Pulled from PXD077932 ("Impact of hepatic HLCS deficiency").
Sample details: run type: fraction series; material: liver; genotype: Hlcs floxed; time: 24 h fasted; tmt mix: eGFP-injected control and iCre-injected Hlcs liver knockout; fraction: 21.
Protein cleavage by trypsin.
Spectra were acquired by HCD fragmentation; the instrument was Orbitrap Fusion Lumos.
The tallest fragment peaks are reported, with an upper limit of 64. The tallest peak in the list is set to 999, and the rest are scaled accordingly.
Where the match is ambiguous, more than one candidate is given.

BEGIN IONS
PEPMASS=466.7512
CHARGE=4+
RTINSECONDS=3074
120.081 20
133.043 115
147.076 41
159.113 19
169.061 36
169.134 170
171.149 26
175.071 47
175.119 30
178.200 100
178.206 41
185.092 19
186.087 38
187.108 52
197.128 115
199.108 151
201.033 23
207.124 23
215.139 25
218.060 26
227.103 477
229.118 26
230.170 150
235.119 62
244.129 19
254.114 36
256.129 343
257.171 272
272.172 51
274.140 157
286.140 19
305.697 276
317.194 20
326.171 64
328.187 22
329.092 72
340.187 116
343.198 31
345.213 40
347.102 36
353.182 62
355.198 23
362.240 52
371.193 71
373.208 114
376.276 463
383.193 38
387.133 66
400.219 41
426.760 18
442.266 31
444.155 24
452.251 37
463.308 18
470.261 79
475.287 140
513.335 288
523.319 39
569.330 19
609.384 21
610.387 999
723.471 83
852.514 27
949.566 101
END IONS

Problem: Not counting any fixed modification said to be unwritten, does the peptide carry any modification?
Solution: Yes; carbamidomethylation on C9 and a TMT 6/10/11-plex tag on K15.

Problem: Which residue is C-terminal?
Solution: Lysine, written K.

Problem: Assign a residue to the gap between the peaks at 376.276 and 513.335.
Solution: gap=137.059; residue=histidine (H); residue mass=137.059

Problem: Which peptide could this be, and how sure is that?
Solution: SSVVPVEGC[+57.0215]PELPHK[+229.1629] - 0.99

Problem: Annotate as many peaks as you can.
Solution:
m/z 133.043: imm. C(cam)
m/z 147.076: a2
m/z 159.113: internal-SV-CO
m/z 169.134: internal-VP-CO
m/z 175.071: b2
m/z 187.108: internal-SV
m/z 197.128: internal-VP
m/z 199.108: internal-PE-CO
m/z 207.124: internal-PH-CO
m/z 218.060: internal-GC[+57.0215]
m/z 227.103: internal-PE
m/z 229.118: internal-VE
m/z 230.170: cleaved tag
m/z 235.119: internal-PH
m/z 256.129: b3-H2O
m/z 257.171: y2++
m/z 274.140: b3
m/z 286.140: internal-VEG
m/z 305.697: y3++
m/z 317.194: y6+++
m/z 326.171: internal-PVE
m/z 329.092: internal-EGC[+57.0215]-H2O
m/z 340.187: internal-PEL
m/z 345.213: a4
m/z 347.102: internal-EGC[+57.0215]
m/z 355.198: b4-H2O
m/z 362.240: y4++
m/z 373.208: b4
m/z 376.276: y1
m/z 383.193: internal-PVEG
m/z 387.133: internal-C[+57.0215]PE
m/z 426.760: y5++
m/z 442.266: a5
m/z 444.155: internal-EGC[+57.0215]P
m/z 452.251: b5-H2O
m/z 470.261: b5
m/z 475.287: y6++
m/z 513.335: y2
m/z 569.330: b6
m/z 610.387: y3
m/z 723.471: y4
m/z 852.514: y5
m/z 949.566: y6